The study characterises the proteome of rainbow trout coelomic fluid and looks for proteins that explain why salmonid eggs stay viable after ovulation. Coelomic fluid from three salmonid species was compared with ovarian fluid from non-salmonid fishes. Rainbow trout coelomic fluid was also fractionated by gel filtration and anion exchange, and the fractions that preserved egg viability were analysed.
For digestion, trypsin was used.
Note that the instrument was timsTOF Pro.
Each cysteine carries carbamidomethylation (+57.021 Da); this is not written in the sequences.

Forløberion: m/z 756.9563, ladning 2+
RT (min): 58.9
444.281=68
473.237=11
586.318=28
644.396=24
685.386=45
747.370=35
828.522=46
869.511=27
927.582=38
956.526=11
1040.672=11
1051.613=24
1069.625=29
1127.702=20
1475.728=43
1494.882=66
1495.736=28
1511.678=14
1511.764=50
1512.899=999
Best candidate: KEQSLVALSLPVTK
How sure: 0.99
PTMs: none
Chemical formula: C68H121N17O21
Monoisotopic mass: 1511.8923 Da
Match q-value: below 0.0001
Neutral mass: 1511.898 Da
Peak labels: y4 444.281 | b4 473.237 | b5 586.318 | y6 644.396 | b6 685.386 | y8 828.522 | b8 869.511 | y9 927.582 | y10 1040.672 | b10-H2O 1051.613 | b10 1069.625 | y11 1127.702 | precursor 1512.899